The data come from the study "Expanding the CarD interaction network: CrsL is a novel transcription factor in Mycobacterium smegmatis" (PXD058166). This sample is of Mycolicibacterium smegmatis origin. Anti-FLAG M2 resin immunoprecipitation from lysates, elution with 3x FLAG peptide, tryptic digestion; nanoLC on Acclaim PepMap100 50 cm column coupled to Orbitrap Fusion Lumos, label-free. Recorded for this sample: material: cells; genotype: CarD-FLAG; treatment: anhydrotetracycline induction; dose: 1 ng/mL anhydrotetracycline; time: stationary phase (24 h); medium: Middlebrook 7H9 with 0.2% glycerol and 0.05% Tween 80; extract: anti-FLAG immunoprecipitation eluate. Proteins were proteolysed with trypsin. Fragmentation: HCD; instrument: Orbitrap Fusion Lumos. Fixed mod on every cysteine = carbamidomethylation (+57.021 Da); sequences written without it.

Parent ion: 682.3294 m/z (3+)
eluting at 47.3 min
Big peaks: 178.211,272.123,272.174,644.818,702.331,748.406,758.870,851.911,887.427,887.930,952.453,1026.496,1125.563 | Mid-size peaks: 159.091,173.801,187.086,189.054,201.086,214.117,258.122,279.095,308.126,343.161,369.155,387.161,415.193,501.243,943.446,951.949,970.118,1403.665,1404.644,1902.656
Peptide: AAEAWIDYVYDRPNYAK
Confidence in the match: secure, 99%
PTMs: none
Molecular formula: C95H133N23O28
Calculated monoisotopic mass: 2043.9690 Da
Intensity explained: 76%
Protein's organism: Mycolicibacterium smegmatis
Precursor neutral mass: 2043.966 Da
Residues whose order the peaks leave open: Y10-D11, R12-K17
Peak labels:
851.911,y13++
758.870,y12++
702.331,y11++
644.818,y10++
887.930,y14++ 13C
272.123,b3
1026.496,y8
887.427,y14++
952.453,y15++ 13C
748.406,y6
1125.563,y9
201.086,AE internal
951.949,y15++
159.091,W immonium
1403.665,y11
943.446,y15-NH3++
343.161,b4
258.122,AW internal
279.095,DY internal
415.193,WID internal